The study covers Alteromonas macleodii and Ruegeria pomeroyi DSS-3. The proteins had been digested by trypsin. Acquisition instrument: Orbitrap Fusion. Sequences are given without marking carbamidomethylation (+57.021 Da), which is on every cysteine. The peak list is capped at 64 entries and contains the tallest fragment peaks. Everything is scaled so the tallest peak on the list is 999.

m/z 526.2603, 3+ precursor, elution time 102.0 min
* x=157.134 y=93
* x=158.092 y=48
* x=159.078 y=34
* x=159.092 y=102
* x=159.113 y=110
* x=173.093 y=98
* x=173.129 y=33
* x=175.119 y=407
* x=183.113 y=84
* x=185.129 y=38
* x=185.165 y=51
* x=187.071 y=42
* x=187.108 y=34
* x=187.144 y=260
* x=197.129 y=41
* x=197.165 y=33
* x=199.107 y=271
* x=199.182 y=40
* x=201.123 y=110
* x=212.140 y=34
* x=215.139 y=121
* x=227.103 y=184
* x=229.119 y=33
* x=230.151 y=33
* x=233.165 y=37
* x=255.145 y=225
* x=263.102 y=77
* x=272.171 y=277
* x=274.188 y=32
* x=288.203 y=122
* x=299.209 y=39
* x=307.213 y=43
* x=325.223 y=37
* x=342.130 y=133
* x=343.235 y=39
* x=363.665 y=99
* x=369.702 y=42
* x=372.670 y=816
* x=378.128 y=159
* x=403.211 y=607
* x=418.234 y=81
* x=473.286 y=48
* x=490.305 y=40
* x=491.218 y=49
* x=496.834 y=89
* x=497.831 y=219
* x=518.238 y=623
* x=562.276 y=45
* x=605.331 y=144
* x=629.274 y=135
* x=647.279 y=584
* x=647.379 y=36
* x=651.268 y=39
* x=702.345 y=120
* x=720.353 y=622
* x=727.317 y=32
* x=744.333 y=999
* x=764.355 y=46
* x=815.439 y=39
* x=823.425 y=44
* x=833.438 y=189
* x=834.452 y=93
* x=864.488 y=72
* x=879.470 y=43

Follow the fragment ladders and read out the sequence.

Precursor m/z 526.2603, charge 3+, neutral mass 1575.759 Da.

y ions in order from the C-terminus, measured from water plus a proton (19.018):
y1 175.119: +156.101 = R
y2 272.171: +97.052 = P
y3 403.211: +131.040 = M
y4 518.238: +115.027 = D
y5 647.279: +129.041 = E
y6 744.333: +97.054 = P
Delta mass, final y ion to intact peptide (MH+): 832.43 = a stretch of undetermined residues

Reading the b ions from the N-terminus, with a proton (1.007) as the start:
b2 230.151: +229.144 = possibly K + T
b3 343.235: +113.084 = L/I
b4 490.305: +147.070 = F
b5 605.331: +115.026 = D
b6 720.353: +115.022 = D
b7 833.438: +113.085 = L/I

What the steps support is {229.144}LFDDLPEDMPR; they leave the rest open. L is written for L/I.

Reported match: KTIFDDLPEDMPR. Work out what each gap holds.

Gap 229.144 -> KT (229.143)
Total: 1575.760 Da calculated, 1575.759 Da from the precursor.

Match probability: 0.99
Annotated peaks:
158.092  y1-NH3+
175.119  y1+
187.144  int(TI-CO)
197.129  int(TI-H2O)
199.107  int(PE-CO)
201.123  int(DL-CO)
212.140  b2-H2O+
215.139  int(TI)
227.103  int(PE)
229.119  int(DL)
230.151  b2+
255.145  y2-NH3+
263.102  int(FD)
272.171  y2+
325.223  b3-H2O+
342.130  int(PED)
343.235  b3+
363.665  y6-H2O++
372.670  y6++
378.128  int(FDD)
403.211  y3+
490.305  b4+
518.238  y4+
605.331  b5+
629.274  y5-H2O+
647.279  y5+
702.345  b6-H2O+
720.353  b6+
744.333  y6+
833.438  b7+